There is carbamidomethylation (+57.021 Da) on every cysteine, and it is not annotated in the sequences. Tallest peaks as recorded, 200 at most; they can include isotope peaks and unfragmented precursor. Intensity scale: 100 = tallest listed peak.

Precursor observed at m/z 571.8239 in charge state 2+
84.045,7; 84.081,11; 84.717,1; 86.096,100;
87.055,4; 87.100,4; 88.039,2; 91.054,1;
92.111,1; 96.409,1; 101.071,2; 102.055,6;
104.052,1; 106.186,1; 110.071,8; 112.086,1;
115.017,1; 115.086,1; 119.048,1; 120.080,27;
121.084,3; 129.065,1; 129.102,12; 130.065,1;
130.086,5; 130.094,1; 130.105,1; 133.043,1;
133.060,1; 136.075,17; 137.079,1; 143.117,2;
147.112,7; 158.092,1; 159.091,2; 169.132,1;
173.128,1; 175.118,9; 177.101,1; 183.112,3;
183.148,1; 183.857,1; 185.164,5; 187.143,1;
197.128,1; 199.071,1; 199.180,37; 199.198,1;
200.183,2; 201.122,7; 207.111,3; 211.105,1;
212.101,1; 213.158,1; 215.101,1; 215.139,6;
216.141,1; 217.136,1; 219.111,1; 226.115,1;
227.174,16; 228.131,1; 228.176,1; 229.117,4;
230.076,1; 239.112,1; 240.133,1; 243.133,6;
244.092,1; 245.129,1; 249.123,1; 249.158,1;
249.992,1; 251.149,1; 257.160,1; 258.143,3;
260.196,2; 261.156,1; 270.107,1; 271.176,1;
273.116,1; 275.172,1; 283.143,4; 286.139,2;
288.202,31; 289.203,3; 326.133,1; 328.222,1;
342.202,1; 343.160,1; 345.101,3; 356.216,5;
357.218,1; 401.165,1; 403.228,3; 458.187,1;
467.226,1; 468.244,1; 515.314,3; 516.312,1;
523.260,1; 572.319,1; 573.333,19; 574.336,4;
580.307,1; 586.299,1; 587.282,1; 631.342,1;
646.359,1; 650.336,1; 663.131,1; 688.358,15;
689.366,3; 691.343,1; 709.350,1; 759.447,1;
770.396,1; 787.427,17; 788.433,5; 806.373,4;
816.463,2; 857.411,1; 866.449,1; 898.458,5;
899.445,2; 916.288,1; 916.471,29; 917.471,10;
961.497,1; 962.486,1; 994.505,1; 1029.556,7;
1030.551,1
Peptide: ILEVDGIDLR (confidence 0.99)
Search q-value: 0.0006; Protein match: MPDZ (MEDL_60735, A0A8S3V2I2); Organism: Mytilus edulis; Order not shown by the fragments: D5-I7
Identified fragments: 86.096 -> imm L/I, 199.180 -> a2, 288.202 -> y2, 916.471 -> y8, 787.427 -> y7, 227.174 -> b2, 688.358 -> y6, 917.471 -> y8 M+1, 175.118 -> y1, 1029.556 -> y9, 201.122 -> internal EV-CO, 84.045 -> imm E-H2O, 243.133 -> internal LE, 102.055 -> imm E, 215.139 -> internal LE-CO, 356.216 -> b3, 898.458 -> y8-H2O, 788.433 -> y7 M+1, 87.100 -> imm L/I M+1, 229.117 -> internal EV, 403.228 -> y3, 689.366 -> y6 M+1, 289.203 -> y2 M+1, 200.183 -> a2 M+1, 88.039 -> imm D, 286.139 -> internal DGI, 899.445 -> y8-NH3, 158.092 -> y1-NH3, 1030.551 -> y9 M+1, 401.165 -> internal EVDG, 342.202 -> internal LEV, 211.105 -> internal EV-H2O, 770.396 -> y7-NH3, 328.222 -> a3, 271.176 -> y2-NH3, 112.086 -> imm R-NH3, 357.218 -> b3 M+1, 216.141 -> internal LE-CO M+1, 228.176 -> b2 M+1, 215.101 -> internal VD

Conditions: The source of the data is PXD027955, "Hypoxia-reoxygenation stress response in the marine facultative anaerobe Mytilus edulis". The material is from Mytilus edulis. Protease for the digest: trypsin. Tandem mass spectra were obtained on Q Exactive.